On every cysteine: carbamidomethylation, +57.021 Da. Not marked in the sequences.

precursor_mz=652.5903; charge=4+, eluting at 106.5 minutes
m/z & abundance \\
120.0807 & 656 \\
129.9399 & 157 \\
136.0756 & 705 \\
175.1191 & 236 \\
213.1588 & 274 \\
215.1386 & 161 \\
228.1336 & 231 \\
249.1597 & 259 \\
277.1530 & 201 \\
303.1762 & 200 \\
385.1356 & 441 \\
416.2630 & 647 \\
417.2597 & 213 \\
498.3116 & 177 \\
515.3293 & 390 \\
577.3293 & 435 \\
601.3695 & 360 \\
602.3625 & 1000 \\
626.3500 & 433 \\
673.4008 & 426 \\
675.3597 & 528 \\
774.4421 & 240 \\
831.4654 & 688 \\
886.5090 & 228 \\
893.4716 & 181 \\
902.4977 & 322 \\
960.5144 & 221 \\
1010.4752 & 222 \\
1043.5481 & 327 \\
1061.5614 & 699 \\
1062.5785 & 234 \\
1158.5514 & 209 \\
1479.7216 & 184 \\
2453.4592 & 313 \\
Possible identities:
#1 IVVQGEPGDDFYIITEGTASVLQR (confidence 0.99)
Modifications: none
Elemental formula: C116H183N29O39
Monoisotopic mass: 2606.3228 Da
Error: +3.6 ppm
Cleavages seen: 13 of 23
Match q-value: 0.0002
Residues the ladder does not order: I1-V2, V3-E6, P7-D10, F11-I14
Annotation: [(120.0807, "Imm-F"), (136.0756, "Imm-Y"), (175.1191, "y1+"), (213.1588, "b2+"), (215.1386, "int(IT)"), (228.1336, "int(VQ)"), (249.1597, "int(YI-CO)"), (277.1530, "int(YI)"), (303.1762, "y2+"), (385.1356, "int(PGDD)"), (416.2630, "y3+"), (498.3116, "y4-NH3+"), (515.3293, "y4+"), (602.3625, "y5+"), (626.3500, "b6+"), (673.4008, "y6+"), (774.4421, "y7+"), (831.4654, "y8+"), (960.5144, "y9+"), (1010.4752, "b10+"), (1043.5481, "y10-H2O+"), (1061.5614, "y10+")]

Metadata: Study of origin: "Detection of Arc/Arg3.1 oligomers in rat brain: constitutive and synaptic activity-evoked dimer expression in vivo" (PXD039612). Derived from Rattus norvegicus. The digesting enzyme was trypsin. Instrument and fragmentation method: Orbitrap Exploris 480, HCD.